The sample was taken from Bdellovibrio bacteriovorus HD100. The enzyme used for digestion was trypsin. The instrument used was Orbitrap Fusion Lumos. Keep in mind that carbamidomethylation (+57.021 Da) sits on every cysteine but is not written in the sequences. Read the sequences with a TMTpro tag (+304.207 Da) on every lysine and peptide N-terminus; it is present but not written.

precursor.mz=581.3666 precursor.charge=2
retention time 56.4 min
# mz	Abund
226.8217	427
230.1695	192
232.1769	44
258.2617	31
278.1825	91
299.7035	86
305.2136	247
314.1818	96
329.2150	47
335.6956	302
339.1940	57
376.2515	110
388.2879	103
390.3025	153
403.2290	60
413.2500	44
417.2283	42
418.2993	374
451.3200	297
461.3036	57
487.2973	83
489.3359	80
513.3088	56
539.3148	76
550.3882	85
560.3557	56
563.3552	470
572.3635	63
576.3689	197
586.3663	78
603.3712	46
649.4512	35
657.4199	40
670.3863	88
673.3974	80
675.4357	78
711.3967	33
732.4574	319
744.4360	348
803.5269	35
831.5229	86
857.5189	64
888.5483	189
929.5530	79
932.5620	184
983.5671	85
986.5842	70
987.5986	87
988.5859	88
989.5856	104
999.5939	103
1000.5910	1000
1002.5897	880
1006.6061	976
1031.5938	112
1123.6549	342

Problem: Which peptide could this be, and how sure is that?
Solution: IASVGVGVR
Chance of being right: 99%

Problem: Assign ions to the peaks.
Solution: 305.2136 is cleaved tag | 314.1818 is y3-NH3 | 390.3025 is a1 | 413.2500 is y4-NH3 | 418.2993 is b1 | 487.2973 is y5 | 489.3359 is b2 | 572.3635 is prec-H2O²⁺ | 576.3689 is b3 | 586.3663 is y6 | 657.4199 is b4-H2O | 673.3974 is y7 | 675.4357 is b4 | 732.4574 is b5 | 744.4360 is y8 | 803.5269 is a6 | 831.5229 is b6 | 888.5483 is b7

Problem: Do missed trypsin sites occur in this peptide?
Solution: Missed cleavages: none.

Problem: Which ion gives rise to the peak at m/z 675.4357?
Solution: m/z 675.4357: b4, the first 4 residues (IASV), charge 1+.

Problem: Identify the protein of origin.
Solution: Octanoyltransferase (lipB, Q6MPS6), residues 151 to 159.

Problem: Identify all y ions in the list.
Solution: y5, y6, y7 and y8.